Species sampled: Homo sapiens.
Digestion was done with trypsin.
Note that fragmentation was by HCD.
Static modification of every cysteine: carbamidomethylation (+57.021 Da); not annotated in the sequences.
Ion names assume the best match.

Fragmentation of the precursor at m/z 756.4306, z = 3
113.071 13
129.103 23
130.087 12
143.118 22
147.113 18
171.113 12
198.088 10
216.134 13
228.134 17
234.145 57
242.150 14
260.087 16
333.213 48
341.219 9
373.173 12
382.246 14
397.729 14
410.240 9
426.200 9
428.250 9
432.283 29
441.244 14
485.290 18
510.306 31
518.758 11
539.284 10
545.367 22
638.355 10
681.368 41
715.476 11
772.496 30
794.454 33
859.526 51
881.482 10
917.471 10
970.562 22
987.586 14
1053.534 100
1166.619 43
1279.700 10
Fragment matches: 147.11 (y1) | 234.15 (y2) | 333.21 (y3) | 432.28 (y4) | 545.37 (y5) | 715.48 (y7) | 772.50 (y8) | 859.53 (y9) | 987.59 (y10) | 129.10 (y1-H2O) | 130.09 (y1-NH3) | 216.13 (y2-H2O) | 970.56 (y10-NH3) | 485.29 (y10-H2O(2+)) | 242.15 (a3) | 143.12 (int. GI-CO) | 171.11 (int. GI) | 228.13 (int. NL) | 260.09 (int. SGD) | 341.22 (int. GGLL) | 373.17 (int. LSGD)
Suggested sequence: (ac)-AVGIQGNLSGDLLQSGGLLVVSK (90%)
Mods: acetylation on the N-terminus | Elemental formula: C99H171N27O33 | Monoisotopic mass: 2266.2533 Da | Mass error: +7.4 ppm | Protein: Prostamide/prostaglandin F synthase (PRXL2B, Q8TBF2) | Location: 131-153 | Species: Homo sapiens | Observed mass: 2266.270 Da | Stretches of unproven order: A1-L13, G17-L18